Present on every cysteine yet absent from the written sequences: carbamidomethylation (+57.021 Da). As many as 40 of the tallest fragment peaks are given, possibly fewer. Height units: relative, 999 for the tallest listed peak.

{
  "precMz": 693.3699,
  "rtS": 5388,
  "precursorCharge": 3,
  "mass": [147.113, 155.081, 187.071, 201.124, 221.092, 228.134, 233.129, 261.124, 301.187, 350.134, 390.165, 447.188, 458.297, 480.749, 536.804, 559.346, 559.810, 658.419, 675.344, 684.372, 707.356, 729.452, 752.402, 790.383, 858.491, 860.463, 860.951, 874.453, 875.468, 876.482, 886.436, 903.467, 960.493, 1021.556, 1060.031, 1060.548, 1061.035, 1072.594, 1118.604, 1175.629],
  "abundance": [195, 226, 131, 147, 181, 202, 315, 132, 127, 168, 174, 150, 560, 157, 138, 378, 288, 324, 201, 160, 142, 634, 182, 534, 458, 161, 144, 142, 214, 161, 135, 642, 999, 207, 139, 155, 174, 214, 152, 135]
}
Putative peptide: [+43.0058]-LREQYGLGPYEAVTPLTK
Posterior probability: 0.99
Next best: none in contention
Chemical formula: C94H148N24O29 | Error: +1.7 ppm | Share of listed intensity explained: 76% | Backbone bonds with an ion: 10 of 17 | Protein match: TP53-binding protein 1 (TP53BP1, Q12888) | Location: 1596-1613 | Taxon: Homo sapiens
Ions assigned: y1 147.11; int. GP 155.08; int. VT 201.12; int. YG 221.09; int. GLG 228.13; int. PY-CO 233.13; int. PY 261.12; int. PYE 390.17; int. GPYE 447.19; y4 458.30; b8²⁺ 480.75; y5 559.35; y10²⁺ 559.81; y6 658.42; y7 729.45; b6 790.38; y8 858.49; y16-H2O²⁺ 874.45; a7 875.47; b7-NH3 886.44; b7 903.47; b8 960.49; y9 1021.56; y10 1118.60; y11 1175.63

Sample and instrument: Sample: Homo sapiens. Conditions of this sample: strain: U2OS; treatment: hydroxyurea; time: 2 h; extract: His10-SUMO-2 conjugate purification (denaturing). The digesting enzyme was trypsin. Tandem mass spectra were obtained by HCD.